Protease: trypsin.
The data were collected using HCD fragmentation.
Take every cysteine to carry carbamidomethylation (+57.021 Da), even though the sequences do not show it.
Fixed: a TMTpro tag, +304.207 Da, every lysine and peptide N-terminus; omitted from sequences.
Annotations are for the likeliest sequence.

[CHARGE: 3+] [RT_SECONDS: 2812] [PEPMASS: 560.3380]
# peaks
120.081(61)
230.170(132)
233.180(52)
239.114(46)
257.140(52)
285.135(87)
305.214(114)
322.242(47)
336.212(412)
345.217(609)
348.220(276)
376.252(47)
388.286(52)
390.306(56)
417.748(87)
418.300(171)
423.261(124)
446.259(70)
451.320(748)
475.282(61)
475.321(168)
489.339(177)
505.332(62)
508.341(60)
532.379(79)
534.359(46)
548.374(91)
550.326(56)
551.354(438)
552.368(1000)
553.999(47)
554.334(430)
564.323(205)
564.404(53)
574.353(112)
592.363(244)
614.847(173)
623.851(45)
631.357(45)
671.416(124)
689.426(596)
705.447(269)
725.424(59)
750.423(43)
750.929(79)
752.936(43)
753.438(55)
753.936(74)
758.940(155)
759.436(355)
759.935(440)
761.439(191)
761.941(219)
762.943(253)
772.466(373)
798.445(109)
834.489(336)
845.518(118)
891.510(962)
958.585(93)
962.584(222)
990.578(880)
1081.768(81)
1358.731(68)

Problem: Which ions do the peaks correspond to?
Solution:
HT internal 239.114
cleaved tag 305.214
y3-H2O++ 336.212
y3++ 345.217
a1 390.306
b1 418.300
y5++ 423.261
y1 451.320
b2 505.332
y2-H2O 534.359
y2 552.368
precursor-H2O+++ 554.334
b8++ 564.323
b3-H2O 574.353
b3 592.363
b9++ 614.847
y9++ 631.357
y3-H2O 671.416
y3 689.426
b4 705.447
b5 834.489
y5 845.518
b6 891.510
a7 962.584
b7 990.578

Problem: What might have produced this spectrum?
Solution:
- LSSLEGVHTK [almost certain, 99%]

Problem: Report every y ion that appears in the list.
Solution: y1, y2, y3, y5 and y9.

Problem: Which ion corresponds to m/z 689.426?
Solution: mz=689.426; ion=y3; description=the last 3 residues (HTK), charge 1+